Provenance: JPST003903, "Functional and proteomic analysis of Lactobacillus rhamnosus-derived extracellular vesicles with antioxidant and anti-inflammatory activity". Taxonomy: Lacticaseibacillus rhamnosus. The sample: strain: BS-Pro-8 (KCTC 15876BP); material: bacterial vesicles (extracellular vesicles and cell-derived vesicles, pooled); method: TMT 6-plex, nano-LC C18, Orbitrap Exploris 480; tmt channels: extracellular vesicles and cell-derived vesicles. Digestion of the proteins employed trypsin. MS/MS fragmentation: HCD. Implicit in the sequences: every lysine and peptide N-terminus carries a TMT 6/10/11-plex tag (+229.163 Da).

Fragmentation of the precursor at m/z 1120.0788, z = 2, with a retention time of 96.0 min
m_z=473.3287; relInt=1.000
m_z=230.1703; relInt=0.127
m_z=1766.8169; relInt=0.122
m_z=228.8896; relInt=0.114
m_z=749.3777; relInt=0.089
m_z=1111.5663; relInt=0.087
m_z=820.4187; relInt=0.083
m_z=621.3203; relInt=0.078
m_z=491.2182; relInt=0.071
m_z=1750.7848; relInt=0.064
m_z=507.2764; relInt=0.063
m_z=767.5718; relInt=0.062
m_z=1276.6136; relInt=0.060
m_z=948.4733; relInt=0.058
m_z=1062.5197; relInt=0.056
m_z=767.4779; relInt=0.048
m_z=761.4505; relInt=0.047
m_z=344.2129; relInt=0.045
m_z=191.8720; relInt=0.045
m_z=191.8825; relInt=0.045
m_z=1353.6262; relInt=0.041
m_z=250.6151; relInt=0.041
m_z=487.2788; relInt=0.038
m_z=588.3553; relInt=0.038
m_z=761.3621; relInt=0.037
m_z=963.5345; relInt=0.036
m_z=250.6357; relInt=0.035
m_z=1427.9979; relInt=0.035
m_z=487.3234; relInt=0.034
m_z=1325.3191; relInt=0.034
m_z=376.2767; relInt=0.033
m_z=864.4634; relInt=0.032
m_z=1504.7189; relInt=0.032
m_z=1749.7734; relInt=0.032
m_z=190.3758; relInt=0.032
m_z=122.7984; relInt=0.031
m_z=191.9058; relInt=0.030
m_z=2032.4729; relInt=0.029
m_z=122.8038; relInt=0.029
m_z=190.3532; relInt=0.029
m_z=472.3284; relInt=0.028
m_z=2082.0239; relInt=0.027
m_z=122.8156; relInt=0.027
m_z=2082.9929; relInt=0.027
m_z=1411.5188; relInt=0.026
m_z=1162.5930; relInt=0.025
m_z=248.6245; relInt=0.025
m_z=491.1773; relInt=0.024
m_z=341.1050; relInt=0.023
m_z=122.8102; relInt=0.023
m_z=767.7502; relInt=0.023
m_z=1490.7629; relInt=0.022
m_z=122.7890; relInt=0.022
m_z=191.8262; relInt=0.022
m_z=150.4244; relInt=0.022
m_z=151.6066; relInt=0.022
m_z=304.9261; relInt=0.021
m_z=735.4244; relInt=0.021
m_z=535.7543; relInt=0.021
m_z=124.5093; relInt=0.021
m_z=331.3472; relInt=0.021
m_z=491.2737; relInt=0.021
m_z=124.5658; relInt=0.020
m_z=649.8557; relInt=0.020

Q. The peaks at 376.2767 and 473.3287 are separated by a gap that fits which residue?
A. Peak-to-peak difference 97.0520; matches proline (P), residue mass 97.0528.

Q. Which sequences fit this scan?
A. NYNQAQNVDVEFDPK
Estimated probability: 99%

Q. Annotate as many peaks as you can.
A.
y2 473.3287
tag ion 230.1703
b13 1766.8169
b4 749.3777
precursor-17^2+ 1111.5663
b5 820.4187
b3 621.3203
b2 507.2764
b9 1276.6136
b6 948.4733
b7 1062.5197
b1 344.2129
y3 588.3553
y6 963.5345
y1 376.2767
y5 864.4634
b11 1504.7189
y11 1490.7629
y4 735.4244

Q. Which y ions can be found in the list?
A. y1, y2, y3, y4, y5, y6 and y11.

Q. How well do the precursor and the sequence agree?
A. The deviation from the calculated m/z of 1120.0734 is +4.8 ppm.

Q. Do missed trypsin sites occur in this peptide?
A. No, none.